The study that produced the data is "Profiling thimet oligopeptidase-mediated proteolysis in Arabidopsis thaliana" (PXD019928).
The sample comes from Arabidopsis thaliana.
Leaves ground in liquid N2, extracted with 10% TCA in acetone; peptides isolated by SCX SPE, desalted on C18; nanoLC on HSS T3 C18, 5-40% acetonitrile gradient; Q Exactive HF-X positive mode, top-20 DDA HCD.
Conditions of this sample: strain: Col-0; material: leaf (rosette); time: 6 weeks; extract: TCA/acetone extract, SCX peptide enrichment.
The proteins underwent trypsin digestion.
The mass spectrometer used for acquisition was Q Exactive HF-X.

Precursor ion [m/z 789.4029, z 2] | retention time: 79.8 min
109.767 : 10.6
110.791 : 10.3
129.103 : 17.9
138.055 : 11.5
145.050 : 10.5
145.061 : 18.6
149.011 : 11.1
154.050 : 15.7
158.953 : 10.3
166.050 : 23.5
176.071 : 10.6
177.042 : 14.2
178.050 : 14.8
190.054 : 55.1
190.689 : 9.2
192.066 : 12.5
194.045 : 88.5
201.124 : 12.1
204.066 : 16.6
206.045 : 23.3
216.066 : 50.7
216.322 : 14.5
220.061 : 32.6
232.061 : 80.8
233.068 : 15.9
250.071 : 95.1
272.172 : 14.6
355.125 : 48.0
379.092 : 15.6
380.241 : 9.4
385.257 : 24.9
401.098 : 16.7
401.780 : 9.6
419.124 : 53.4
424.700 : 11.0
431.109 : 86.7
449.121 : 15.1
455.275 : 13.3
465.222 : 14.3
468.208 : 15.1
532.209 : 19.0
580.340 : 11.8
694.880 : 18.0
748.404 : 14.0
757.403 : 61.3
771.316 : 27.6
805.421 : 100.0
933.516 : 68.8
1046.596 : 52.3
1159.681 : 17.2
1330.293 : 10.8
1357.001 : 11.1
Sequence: (+42.01)-M(+15.99)NDLLKGSFELPR - very high, 99%
Modifications: acetylation on the N-terminus and oxidation on M1
Formula: C69H112N18O22S
Theoretical neutral mass: 1576.7919 Da
Precursor mass error: -0.4 ppm
Explained intensity: 40%
Cleavages seen: 8 of 12
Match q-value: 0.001
Measured neutral mass: 1576.791 Da
Peak labels:
mz,ion
805.421,y7
933.516,y8
757.403,p-CH4SO^2+
190.054,b1
419.124,b3
1046.596,y9
355.125,b3-CH4SO
385.257,y3
532.209,b4
694.880,y12^2+
1159.681,y10
468.208,b4-CH4SO
272.172,y2
748.404,y6
580.340,y10^2+